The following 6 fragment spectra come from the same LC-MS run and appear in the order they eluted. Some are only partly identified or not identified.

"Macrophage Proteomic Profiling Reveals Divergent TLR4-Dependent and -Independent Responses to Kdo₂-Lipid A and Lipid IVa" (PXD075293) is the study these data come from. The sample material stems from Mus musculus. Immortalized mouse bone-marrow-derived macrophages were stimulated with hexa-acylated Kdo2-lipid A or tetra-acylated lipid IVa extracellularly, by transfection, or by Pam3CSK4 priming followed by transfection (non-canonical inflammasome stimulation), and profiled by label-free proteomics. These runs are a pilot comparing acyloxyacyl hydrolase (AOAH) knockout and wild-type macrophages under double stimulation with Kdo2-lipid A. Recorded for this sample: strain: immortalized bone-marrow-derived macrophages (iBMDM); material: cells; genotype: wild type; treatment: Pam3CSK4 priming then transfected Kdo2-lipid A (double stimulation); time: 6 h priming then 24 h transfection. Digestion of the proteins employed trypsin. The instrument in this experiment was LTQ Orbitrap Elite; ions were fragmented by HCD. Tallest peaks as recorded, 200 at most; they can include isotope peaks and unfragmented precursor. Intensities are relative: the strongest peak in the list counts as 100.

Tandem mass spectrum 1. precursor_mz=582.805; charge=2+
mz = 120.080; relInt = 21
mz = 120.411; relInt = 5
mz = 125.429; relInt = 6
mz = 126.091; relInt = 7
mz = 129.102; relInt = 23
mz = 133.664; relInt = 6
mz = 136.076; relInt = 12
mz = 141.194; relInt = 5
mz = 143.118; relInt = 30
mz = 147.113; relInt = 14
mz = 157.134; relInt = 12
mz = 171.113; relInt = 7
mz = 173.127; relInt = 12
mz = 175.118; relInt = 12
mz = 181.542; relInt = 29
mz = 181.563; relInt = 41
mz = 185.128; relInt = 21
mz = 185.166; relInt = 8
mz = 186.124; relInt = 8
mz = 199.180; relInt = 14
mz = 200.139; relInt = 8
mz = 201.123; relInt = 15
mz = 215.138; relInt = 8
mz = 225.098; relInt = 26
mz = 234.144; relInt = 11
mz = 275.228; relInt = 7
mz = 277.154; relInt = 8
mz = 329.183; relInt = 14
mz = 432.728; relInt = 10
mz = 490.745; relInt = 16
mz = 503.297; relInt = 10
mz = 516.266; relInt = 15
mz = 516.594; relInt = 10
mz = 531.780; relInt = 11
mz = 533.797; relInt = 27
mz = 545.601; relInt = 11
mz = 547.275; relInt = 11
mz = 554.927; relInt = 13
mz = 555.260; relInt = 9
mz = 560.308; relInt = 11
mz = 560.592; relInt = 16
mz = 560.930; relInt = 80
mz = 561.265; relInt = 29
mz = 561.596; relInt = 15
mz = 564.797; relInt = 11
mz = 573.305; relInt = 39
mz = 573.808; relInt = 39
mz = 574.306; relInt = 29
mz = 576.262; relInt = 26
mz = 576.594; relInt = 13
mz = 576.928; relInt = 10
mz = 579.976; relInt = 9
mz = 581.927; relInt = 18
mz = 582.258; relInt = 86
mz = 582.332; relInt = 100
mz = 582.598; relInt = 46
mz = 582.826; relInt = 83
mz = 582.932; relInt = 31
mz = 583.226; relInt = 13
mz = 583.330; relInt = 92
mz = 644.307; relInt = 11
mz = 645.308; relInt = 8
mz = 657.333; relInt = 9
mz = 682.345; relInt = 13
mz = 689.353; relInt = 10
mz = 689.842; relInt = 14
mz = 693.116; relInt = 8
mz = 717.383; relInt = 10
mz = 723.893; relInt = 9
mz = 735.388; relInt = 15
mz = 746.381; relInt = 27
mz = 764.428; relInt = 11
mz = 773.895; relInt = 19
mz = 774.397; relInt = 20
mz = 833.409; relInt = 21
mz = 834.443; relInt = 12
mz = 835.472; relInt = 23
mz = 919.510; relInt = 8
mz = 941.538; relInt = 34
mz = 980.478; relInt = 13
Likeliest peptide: IAFSGEGQSLR
Confidence in the match: firm, 99%
Could also be: none
Mods: none | Elemental formula: C50H81N15O17 | Cleavages seen: 7 of 10 | Protein: Ubiquitin recognition factor in ER-associated degradation protein 1 (Ufd1, P70362) | Protein positions: 291-301 | Taxon: Mus musculus
Fragment ions: y1 +R at 175.118, y4 +QSL at 503.297, y5 +G at 560.308, y6 +E at 689.353, y7 +G at 746.381, y8 +S at 833.409, y9 +F at 980.478, y9^2 at 490.745, b2 +IA at 185.128, b7-H2O at 644.307, a2 at 157.134, immonium F at 120.080, b7-H2O 13C at 645.308

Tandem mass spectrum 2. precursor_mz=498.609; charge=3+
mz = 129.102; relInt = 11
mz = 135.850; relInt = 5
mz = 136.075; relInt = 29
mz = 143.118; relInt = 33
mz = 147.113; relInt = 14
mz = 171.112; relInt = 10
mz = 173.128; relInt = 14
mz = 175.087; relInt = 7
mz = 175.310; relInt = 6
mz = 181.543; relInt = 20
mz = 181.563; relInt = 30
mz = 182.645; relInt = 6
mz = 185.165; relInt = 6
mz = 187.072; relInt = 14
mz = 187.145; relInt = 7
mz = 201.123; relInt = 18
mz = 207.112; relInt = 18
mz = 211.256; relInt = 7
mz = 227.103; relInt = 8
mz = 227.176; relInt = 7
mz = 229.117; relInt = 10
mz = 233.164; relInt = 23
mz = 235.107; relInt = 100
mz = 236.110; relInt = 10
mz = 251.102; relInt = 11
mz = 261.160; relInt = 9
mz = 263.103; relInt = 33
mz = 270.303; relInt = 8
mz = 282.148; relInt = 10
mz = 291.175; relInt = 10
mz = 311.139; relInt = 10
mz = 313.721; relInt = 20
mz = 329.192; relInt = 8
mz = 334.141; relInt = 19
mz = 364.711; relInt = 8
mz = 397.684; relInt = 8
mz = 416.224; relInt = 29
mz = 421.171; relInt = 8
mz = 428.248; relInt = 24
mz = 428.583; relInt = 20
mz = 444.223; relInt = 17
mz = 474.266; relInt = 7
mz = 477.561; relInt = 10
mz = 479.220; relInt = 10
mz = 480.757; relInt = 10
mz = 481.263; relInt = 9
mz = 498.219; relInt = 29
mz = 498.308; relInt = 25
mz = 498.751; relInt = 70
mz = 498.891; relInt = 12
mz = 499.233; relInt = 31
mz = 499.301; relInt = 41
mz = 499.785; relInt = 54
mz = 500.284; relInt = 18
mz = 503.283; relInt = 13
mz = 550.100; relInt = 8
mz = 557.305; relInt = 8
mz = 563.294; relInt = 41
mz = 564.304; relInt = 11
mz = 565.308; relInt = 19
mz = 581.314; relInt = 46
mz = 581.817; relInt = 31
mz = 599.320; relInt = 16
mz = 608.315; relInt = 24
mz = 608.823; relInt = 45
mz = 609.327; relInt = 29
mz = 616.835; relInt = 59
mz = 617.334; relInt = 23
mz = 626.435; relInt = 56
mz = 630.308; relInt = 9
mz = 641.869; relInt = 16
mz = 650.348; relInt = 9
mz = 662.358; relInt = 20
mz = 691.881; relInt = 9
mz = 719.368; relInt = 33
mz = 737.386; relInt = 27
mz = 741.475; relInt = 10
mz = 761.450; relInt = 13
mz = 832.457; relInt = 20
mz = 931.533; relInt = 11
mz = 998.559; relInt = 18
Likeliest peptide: KEQLGYIVFSGPR
Confidence in the match: good, 85%
Could also be: another sequence or form, speculative, 15%
Mods: none | Elemental formula: C69H108N18O19 | Cleavages seen: 5 of 12 | Protein: Insulin-degrading enzyme (Ide, Q9JHR7) | Protein positions: 826-838 | Taxon: Mus musculus
Fragment ions: y3 +GPR at 329.192, y4 +S at 416.224, y5 +F at 563.294, y5^2 at 282.148, y6 +V at 662.358, b6 at 719.368, b7 +I at 832.457, b8 +V at 931.533, immonium Y at 136.075

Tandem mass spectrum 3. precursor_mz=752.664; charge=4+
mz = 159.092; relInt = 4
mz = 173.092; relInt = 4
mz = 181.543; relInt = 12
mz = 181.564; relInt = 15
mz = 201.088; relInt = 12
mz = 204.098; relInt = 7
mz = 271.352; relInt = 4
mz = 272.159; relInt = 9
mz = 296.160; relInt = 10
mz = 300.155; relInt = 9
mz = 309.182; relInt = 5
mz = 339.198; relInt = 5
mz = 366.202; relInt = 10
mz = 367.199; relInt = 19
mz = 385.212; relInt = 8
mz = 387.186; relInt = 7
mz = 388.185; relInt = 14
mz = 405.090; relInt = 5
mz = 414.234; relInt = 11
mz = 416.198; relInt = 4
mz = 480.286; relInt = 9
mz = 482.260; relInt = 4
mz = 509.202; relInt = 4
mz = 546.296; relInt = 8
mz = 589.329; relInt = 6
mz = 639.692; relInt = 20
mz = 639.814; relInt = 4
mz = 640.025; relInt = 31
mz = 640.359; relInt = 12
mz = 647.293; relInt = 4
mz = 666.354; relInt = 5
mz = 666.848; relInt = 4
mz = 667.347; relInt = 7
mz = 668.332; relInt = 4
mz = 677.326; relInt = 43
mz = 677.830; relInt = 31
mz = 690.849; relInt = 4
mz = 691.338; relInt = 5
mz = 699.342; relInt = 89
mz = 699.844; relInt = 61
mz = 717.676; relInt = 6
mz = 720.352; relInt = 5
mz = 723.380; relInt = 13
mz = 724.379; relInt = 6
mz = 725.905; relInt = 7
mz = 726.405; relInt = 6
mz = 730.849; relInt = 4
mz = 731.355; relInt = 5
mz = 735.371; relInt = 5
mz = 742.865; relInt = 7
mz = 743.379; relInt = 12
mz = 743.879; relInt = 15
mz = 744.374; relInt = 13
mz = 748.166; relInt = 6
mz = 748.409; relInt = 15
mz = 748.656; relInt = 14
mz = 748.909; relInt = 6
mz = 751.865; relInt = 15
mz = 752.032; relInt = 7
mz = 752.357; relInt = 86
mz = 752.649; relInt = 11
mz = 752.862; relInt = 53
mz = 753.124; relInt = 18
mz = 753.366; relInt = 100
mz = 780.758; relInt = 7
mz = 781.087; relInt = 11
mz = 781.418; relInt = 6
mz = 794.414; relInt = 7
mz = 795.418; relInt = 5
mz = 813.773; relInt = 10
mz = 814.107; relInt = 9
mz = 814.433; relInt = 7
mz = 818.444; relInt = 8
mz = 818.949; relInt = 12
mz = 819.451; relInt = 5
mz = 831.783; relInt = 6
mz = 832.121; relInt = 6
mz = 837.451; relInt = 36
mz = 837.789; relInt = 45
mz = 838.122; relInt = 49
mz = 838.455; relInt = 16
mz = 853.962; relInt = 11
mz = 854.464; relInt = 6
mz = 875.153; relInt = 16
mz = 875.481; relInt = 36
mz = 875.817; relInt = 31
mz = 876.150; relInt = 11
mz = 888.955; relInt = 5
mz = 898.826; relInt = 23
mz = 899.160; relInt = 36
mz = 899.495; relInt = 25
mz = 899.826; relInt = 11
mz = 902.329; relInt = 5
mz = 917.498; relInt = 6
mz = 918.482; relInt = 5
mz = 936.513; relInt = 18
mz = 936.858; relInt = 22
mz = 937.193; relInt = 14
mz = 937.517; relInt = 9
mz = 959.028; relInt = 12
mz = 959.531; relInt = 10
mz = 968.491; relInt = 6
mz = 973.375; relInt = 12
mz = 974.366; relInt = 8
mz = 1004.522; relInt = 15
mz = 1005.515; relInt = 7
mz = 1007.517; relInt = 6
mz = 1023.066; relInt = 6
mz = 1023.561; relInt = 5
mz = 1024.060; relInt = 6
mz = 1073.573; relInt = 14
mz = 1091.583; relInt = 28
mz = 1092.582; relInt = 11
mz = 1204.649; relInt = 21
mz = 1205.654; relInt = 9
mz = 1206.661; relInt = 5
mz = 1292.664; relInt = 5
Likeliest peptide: EALAIAVSHAGAPIANAATQTKPLHIGN[Deamidated]AAK
Confidence in the match: fair, 70%
Could also be: EALAIAVSHAGAPIAN[Deamidated]AATQTKPLHIGNAAK, speculative, 5%; EALAIAVSHAGAPIANAATQ[Deamidated]TKPLHIGNAAK, speculative, 5%; another sequence or form, speculative, 20%
Positional isomers that this scan does not fully resolve.
Protein: Cis-aconitate decarboxylase (Acod1, P54987) | Protein positions: 186-216 | Taxon: Mus musculus
Fragment ions for the first candidate: y14^2 at 725.905, y16^2 +NA at 818.444, y17^2 +A at 853.962, y19^2 +PI at 959.028, y19^3 at 639.692, y21^2 +GA at 1023.066, y24^3 +SHA at 780.758, y25^3 +V at 813.773, y26^3 +A at 837.451, y27^3 +I at 875.153, y28^3 +A at 898.826, y29^3 +L at 936.513, b2 +EA at 201.088, b4 +LA at 385.212, b10^2 at 482.260, b12 +GA at 1091.583, b12^2 at 546.296, y3-NH3 at 272.159, y4-NH3 at 387.186, b3-H2O at 296.160, b4-H2O at 367.199, b5-H2O at 480.286, b12-H2O at 1073.573, a2 at 173.092, precursor-H2O^4 at 748.166, precursor-NH3^4 at 748.409, y19^3 13C at 640.025, y19^3 13C2 at 640.359, y14^2 13C at 726.405, precursor-NH3^4 13C at 748.656, precursor-NH3^4 13C2 at 748.909, y24^3 13C at 781.087, y24^3 13C2 at 781.418, y25^3 13C at 814.107, y16^2 13C at 818.949, y16^2 13C2 at 819.451, y26^3 13C at 837.789, y26^3 13C2 at 838.122, y26^3 13C3 at 838.455, y17^2 13C at 854.464, y27^3 13C at 875.481, y27^3 13C2 at 875.817, y27^3 13C3 at 876.150, y28^3 13C at 899.160, y28^3 13C2 at 899.495, y28^3 13C3 at 899.826, y19^2 13C at 959.531, y21^2 13C at 1023.561, y21^2 13C2 at 1024.060, b12 13C at 1092.582

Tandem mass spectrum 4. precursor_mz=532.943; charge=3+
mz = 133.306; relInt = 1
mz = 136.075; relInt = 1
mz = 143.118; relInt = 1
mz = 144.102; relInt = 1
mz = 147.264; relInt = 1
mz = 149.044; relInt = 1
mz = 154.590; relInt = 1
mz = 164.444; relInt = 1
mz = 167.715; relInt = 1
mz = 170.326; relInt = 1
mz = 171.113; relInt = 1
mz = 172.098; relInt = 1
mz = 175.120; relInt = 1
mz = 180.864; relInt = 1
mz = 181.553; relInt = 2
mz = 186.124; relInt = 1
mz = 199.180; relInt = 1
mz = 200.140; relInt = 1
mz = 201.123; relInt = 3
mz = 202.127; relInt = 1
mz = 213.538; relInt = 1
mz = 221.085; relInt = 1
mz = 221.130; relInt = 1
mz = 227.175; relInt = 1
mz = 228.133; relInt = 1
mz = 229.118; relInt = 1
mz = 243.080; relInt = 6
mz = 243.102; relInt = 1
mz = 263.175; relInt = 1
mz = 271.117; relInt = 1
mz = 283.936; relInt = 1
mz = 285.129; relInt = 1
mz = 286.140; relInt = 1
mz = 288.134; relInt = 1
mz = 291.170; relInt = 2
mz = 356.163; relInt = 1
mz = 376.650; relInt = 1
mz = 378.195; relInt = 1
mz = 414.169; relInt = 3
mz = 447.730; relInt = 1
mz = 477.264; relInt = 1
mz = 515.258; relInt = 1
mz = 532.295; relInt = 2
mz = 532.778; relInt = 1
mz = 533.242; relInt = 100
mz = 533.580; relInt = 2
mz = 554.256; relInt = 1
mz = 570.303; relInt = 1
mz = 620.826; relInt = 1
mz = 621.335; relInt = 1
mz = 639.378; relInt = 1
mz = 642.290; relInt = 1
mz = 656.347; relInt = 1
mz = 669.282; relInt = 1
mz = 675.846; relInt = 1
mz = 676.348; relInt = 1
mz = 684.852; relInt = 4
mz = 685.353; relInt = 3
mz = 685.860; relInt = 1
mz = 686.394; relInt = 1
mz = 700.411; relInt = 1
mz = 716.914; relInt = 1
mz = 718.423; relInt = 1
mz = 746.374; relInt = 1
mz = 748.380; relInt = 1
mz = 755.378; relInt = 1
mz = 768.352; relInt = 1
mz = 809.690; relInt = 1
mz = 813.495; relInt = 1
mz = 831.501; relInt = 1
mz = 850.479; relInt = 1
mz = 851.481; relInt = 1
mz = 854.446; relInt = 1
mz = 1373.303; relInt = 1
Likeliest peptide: DLGATWVVLGH[Carbamidomethyl]SER
Confidence in the match: tentative, 45%
Could also be: DLGATWVVLGHSE[Carbamidomethyl]R, speculative, 25%; another sequence or form, speculative, 30%
Positional isomers that this scan does not fully resolve.
Fragment ions for the first candidate: y1 +R at 175.120, y5 at 642.290, y6 +L at 755.378, y6^2 at 378.195, y7 +V at 854.446, y8^2 +V at 477.264, y9^2 +W at 570.303, y10^2 +T at 620.826, y11^2 +A at 656.347, y12^2 +G at 684.852, b2 +DL at 229.118, b3 +G at 286.140, y12-H2O^2 at 675.846, a2 at 201.123, a2 13C at 202.127, y12-H2O^2 13C at 676.348, y12^2 13C at 685.353, y12^2 13C2 at 685.860

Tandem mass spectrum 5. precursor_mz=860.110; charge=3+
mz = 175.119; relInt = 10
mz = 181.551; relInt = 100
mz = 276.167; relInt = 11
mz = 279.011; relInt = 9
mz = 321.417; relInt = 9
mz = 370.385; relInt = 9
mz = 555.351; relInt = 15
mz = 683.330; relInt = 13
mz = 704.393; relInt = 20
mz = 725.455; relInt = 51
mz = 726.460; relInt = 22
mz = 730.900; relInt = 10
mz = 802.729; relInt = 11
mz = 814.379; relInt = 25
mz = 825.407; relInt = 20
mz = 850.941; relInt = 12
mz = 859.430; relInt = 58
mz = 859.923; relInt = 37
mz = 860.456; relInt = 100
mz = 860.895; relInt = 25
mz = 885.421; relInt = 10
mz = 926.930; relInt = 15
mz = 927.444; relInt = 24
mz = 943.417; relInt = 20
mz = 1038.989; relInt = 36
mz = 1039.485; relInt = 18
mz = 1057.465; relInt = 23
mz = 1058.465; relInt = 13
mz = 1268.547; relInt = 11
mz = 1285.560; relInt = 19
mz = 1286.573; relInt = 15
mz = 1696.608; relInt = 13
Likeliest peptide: LKAELGIPLEEVDLNEM[Oxidation]DYLTR with an M+1 precursor
Confidence in the match: good, 90%
Could also be: none
Mods: oxidation on M17 | Elemental formula: C113H185N27O39S | Cleavages seen: 9 of 21 | Protein: Isopentenyl-diphosphate Delta-isomerase 1 (Idi1, P58044) | Protein positions: 112-133 | Taxon: Mus musculus
Fragment ions: y1 +R at 175.119, y2 +T at 276.167, y6 at 814.379, y7 +E at 943.417, y8 +N at 1057.465, y10 +DL at 1285.560, y15^2 at 926.930, b5 at 555.351, b7 +GI at 725.455, b13^2 at 704.393, y10-NH3 at 1268.547, b7 13C at 726.460, y8 13C at 1058.465, y10 13C at 1286.573

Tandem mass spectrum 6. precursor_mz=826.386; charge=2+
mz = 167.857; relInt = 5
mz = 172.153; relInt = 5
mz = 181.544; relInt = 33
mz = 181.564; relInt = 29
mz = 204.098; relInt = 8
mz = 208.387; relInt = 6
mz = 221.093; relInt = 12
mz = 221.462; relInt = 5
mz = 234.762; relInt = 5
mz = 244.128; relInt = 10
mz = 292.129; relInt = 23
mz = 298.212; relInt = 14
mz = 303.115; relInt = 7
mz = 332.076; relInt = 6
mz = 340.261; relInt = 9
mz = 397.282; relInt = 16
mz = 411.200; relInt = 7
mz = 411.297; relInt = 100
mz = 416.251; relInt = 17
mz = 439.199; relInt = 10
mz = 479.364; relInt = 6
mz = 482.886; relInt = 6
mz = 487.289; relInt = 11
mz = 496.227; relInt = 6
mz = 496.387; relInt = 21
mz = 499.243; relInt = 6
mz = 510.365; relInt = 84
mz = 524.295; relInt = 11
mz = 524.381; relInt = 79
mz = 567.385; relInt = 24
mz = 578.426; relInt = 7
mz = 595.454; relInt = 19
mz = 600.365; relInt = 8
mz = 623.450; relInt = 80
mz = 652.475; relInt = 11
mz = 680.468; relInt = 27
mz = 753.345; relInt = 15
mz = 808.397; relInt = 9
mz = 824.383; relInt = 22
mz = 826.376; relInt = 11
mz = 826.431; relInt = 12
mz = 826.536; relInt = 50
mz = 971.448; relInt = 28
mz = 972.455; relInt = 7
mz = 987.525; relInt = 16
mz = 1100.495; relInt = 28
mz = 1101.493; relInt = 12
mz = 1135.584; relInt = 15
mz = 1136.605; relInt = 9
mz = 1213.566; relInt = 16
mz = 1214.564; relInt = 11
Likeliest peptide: GYAFIEFASFE[Carbamidomethyl]DAK
Confidence in the match: tentative, 40%
Could also be: GYAFIEFASFED[Carbamidomethyl]AK, speculative, 30%; another sequence or form, speculative, 30%
Positional isomers that this scan does not fully resolve.
Fragment ions for the first candidate: y6 at 753.345, y7 +A at 824.383, y8 +F at 971.448, y9 +E at 1100.495, y10 +I at 1213.566, b2 +GY at 221.093, b3 +A at 292.129, b4 +F at 439.199, y8 13C at 972.455, y9 13C at 1101.493, y10 13C at 1214.564